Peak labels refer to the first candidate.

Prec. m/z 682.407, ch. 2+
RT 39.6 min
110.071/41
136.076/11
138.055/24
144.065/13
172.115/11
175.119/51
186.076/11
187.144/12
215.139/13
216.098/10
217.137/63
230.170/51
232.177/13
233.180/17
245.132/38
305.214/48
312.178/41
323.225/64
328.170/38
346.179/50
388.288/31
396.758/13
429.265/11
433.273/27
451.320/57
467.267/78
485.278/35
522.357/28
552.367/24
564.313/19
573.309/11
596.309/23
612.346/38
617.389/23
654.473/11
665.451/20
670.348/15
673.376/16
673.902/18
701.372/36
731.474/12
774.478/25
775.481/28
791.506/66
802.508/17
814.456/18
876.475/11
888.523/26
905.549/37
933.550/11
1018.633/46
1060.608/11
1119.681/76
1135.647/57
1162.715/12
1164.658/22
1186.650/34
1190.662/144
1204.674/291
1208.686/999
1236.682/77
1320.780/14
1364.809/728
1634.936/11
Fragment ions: {"y1 +R": 175.12, "y4 +PSK[+304.2071]": 791.51, "y5 +N": 905.55, "y6 +I": 1018.63, "y7 +T": 1119.68, "b2 +ML": 245.13, "b3 +T": 346.18, "b5 +IN": 573.31, "y4-17": 774.48, "y5-17": 888.52, "b3-18": 328.17, "a2": 217.14, "cleaved tag": 305.21}
Top hit: MLTINPSK[+304.2071]R 0.90
Modifications: a TMTpro tag on K8
Molecular formula: C53[13C]7H107N15[15N]2O16S
Theoretical neutral mass: 1362.7978 Da
Explained intensity: 15%
Cleavages seen: 5 of 8
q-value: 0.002
From protein: Calcium/calmodulin-dependent protein kinase type II subunit alpha (Camk2a, P11275)
Protein positions: 251-259
Protein's organism: Rattus norvegicus
Neutral mass: 1362.799 Da

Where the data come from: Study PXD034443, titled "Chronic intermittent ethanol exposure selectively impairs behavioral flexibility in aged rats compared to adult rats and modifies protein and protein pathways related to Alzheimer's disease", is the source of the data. Biological source: Rattus norvegicus. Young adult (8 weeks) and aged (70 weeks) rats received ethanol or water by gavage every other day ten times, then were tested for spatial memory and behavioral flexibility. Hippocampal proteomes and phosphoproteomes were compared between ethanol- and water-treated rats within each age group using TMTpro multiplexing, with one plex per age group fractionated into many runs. Recorded for this sample: material: hippocampus; time: young adult (8 weeks old at start); tmt mix: ethanol gavage and water gavage rats; fraction: 12. The digestion used trypsin. Recorded on Q Exactive HF.